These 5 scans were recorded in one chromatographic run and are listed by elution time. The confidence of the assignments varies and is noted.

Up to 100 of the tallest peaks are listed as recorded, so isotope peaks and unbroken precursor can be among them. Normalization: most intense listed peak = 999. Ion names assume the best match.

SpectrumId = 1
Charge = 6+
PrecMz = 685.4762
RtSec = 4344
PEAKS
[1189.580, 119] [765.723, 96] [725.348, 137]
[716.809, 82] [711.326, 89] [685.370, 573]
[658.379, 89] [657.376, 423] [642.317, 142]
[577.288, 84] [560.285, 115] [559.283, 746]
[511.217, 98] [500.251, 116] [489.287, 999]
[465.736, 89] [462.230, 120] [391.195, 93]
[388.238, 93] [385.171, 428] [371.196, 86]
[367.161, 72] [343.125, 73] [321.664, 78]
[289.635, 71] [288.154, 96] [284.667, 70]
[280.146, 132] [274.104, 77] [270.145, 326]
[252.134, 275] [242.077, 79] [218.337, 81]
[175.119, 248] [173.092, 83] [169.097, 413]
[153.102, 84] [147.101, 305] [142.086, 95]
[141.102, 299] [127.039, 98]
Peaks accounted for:
175.12: y1 +R
391.20: y3 +TD
462.23: y4 +A
559.28: y5 +P
280.15: y5²⁺
388.24: b2 +(+229.16)-SA
489.29: b3 +T
657.38: b5 +PA
1189.58: b11
642.32: y6-H3PO4
321.66: y6-H3PO4²⁺
371.20: y7-H3PO4²⁺
141.10: internal-PA-CO
169.10: internal-PA
173.09: internal-AT
252.13: internal-ATP-H2O
270.15: internal-ATP
274.10: internal-TDG
288.15: internal-SVT
385.17: internal-PATD
560.29: y5 isotope
658.38: b5 isotope
Matches:
* (+229.16)-SATPATDGSATPATDGSVTPATDGSIT(+79.97)PATDGSVT(+79.97)PATDR at M+1, doubtful
* (+229.16)-SATPATDGSATPATDGSVT(+79.97)PATDGSITPATDGSVT(+79.97)PATDR at M+1, doubtful
* (+229.16)-SATPATDGS(+79.97)ATPATDGSVTPATDGSITPATDGSVT(+79.97)PATDR at M+1, doubtful
* (+229.16)-SATPATDGSAT(+79.97)PATDGSVTPATDGSITPATDGSVT(+79.97)PATDR at M+1, doubtful

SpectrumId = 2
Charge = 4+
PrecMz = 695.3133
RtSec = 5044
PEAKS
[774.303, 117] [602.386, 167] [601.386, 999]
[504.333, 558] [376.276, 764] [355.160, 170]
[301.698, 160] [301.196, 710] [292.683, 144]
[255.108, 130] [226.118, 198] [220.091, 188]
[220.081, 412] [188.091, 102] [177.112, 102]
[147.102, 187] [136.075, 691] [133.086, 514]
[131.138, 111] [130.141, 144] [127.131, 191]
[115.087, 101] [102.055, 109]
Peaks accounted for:
376.28: y1 +K(+229.16)
504.33: y3 +GA
601.39: y4 +P
301.20: y4²⁺
292.68: y4-NH3²⁺
774.30: b12-H3PO4²⁺
226.12: internal-GAP
102.06: imm E
127.13: reporter
130.14: reporter
131.14: reporter
301.70: y4²⁺ isotope
602.39: y4 isotope
Matches:
* (+229.16)-SDLGRAT(+79.97)GEDS(+79.97)S(+79.97)FVGTGAPGAK(+229.16), doubtful
* (+229.16)-S(+79.97)DLGRATGEDS(+79.97)S(+79.97)FVGTGAPGAK(+229.16), doubtful
* (+229.16)-S(+79.97)DLGRAT(+79.97)GEDS(+79.97)SFVGTGAPGAK(+229.16), doubtful
* (+229.16)-SDLGRATGEDS(+79.97)S(+79.97)FVGT(+79.97)GAPGAK(+229.16), doubtful

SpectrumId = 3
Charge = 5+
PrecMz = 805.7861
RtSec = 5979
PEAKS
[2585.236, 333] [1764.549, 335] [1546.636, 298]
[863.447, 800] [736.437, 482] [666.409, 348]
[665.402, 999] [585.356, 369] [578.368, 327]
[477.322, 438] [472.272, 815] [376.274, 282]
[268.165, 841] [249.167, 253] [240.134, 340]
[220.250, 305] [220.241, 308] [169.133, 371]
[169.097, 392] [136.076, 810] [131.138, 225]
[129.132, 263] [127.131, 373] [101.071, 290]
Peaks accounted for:
376.27: y1 +K(+229.16)
477.32: y2 +T
578.37: y3 +T
665.40: y4 +S
736.44: y5 +A
472.27: b3 +(+229.16)-AGN
585.36: b4 +L
863.45: b6 +YD
169.10: internal-PA
240.13: internal-PAA
268.17: internal-APV
101.07: imm Q
136.08: imm Y
127.13: reporter
129.13: reporter
131.14: reporter
666.41: y4 isotope
Matches:
* (+229.16)-AGNLYDIS(+79.97)EDNSLQELDQPAAPVAVS(+79.97)SNASTTK(+229.16) at M+1, doubtful
* (+229.16)-AGNLYDISEDNSLQELDQPAAPVAVS(+79.97)S(+79.97)NASTTK(+229.16) at M+1, doubtful
* (+229.16)-AGNLYDIS(+79.97)EDNSLQELDQPAAPVAVSS(+79.97)NASTTK(+229.16) at M+1, doubtful
* (+229.16)-AGNLYDISEDNS(+79.97)LQELDQPAAPVAVS(+79.97)SNASTTK(+229.16) at M+1, doubtful

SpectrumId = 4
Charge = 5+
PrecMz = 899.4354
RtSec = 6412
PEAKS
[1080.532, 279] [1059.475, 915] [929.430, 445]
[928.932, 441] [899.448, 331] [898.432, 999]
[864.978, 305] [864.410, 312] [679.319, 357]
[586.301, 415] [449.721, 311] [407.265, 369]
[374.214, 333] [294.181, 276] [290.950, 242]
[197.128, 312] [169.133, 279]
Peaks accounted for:
374.21: y4
449.72: y9²⁺
679.32: b10²⁺
864.41: b13²⁺ +LQE
928.93: b14²⁺ +E
1080.53: y11-H3PO4
586.30: b4-H3PO4
169.13: internal-PV-CO
197.13: internal-PV
294.18: internal-PPV
407.27: internal-PPVL
929.43: b14²⁺ isotope
Matches:
* (+229.16)-EASS(+79.97)PPTHIQLQEEMEPVEGPAPPVLIQLS(+79.97)PPNTDAGAR at M+1, tentative
* (+229.16)-EAS(+79.97)SPPTHIQLQEEMEPVEGPAPPVLIQLS(+79.97)PPNTDAGAR at M+1, doubtful

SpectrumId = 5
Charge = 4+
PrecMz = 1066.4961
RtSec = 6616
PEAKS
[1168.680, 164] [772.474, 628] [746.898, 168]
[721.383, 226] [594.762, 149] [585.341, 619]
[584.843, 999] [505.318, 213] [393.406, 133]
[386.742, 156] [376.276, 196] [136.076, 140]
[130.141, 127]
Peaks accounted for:
376.28: y1 +K(+229.16)
505.32: y2 +E
772.47: y5 +PAV
386.74: y5²⁺
1168.68: y9
584.84: y9²⁺
721.38: b5-H3PO4
136.08: imm Y
130.14: reporter
585.34: y9²⁺ isotope
Matches:
* (+229.16)-GHDLS(+79.97)PLASDILTNTSGS(+79.97)MDEGDDYLPPTTPAVEK(+229.16) at M+1, doubtful
* (+229.16)-GHDLS(+79.97)PLASDILTNTS(+79.97)GSMDEGDDYLPPTTPAVEK(+229.16) at M+1, doubtful
* (+229.16)-GHDLS(+79.97)PLAS(+79.97)DILTNTSGSMDEGDDYLPPTTPAVEK(+229.16) at M+1, doubtful
* (+229.16)-GHDLS(+79.97)PLASDILTNT(+79.97)SGSMDEGDDYLPPTTPAVEK(+229.16) at M+1, doubtful

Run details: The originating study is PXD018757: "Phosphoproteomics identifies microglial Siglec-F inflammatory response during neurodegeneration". Sampled organism(s): Mus musculus. Recorded for this sample: method: TMT labelled, phosphopeptide enrichment, LC-MS/MS. Enzymatic digestion was performed using trypsin. Precursor fragmentation: HCD.